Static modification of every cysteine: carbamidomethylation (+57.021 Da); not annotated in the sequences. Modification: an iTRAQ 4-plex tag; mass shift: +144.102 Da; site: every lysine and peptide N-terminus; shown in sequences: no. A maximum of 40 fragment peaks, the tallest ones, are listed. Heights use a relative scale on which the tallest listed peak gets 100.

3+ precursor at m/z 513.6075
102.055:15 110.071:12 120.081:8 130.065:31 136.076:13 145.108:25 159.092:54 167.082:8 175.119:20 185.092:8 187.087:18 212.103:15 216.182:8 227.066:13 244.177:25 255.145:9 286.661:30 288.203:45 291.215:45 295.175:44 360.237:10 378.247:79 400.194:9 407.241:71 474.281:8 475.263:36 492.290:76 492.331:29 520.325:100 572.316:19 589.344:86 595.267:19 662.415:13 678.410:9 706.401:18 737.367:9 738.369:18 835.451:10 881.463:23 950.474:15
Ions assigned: 291.215 [y1 +K], 378.247 [y2 +S], 492.290 [y3 +N], 589.344 [y4 +P], 295.175 [y4 2+], 244.177 [b1 +V], 407.241 [b2 +Y], 520.325 [b3 +L], 706.401 [b4 +W], 835.451 [b5 +E], 950.474 [b6 +D], 360.237 [y2-H2O], 474.281 [y3-H2O], 475.263 [y3-NH3], 572.316 [y4-NH3], 286.661 [y4-NH3 2+], 216.182 [a1], 492.331 [a3], 678.410 [a4], 212.103 [internal-PN], 102.055 [E immonium], 136.076 [Y immonium], 159.092 [W immonium], 145.108 [whole tag]
Putative peptide: VYLWEDPNSK - confident, 99%
Molecular formula: C66[13C]6H107N15[15N]2O20
Intensity explained: 76%
Bonds covered: 9 of 9
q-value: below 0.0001
Protein match: Fatty acid synthase (Fasn, P19096)
Residues: 958-967
Organism: Mus musculus
Measured neutral mass: 1537.801 Da
Residues whose order the peaks leave open: none

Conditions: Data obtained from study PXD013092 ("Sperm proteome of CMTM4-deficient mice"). Species sampled: Mus musculus. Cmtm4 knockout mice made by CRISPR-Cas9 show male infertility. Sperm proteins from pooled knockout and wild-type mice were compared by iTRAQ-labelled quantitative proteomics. The sample: material: sperm; itraq mix: Cmtm4 knockout and wild type. Enzyme: trypsin. Data acquired on Q Exactive.